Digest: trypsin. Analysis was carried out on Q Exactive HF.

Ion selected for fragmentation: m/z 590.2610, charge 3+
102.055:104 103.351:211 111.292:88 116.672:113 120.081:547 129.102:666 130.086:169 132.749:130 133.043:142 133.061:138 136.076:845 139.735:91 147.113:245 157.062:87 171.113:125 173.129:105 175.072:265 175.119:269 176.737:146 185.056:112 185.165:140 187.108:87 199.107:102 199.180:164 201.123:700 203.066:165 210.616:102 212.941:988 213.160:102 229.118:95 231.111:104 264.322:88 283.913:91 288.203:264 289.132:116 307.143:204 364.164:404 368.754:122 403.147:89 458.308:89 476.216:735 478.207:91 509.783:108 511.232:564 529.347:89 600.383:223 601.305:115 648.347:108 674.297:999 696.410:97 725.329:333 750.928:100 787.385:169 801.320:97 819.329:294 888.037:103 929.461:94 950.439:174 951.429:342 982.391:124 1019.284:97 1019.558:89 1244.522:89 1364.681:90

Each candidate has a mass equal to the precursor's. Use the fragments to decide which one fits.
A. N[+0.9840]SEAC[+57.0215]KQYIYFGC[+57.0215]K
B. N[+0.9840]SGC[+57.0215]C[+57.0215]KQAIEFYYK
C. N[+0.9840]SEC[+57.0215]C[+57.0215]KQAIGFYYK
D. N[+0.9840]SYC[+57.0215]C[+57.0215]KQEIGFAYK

It's A: N[+0.9840]SEAC[+57.0215]KQYIYFGC[+57.0215]K. For the b and y ions, the match counts are 11 for A, 2 for B, 2 for C and 2 for D.

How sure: 98%
Ion assignments:
* 147.113 = y1
* 307.143 = y2
* 364.164 = y3
* 511.232 = y4
* 674.297 = y5
* 787.385 = y6
* 950.439 = y7
* 203.066 = b2
* 403.147 = b4
* 819.329 = b7
* 982.391 = b8
* 129.102 = y1-H2O
* 130.086 = y1-NH3
* 289.132 = y2-H2O
* 185.056 = b2-H2O
* 801.320 = b7-H2O
* 175.072 = a2
* 102.055 = E immonium
* 120.081 = F immonium
* 133.043 = C(cam) immonium
* 136.076 = Y immonium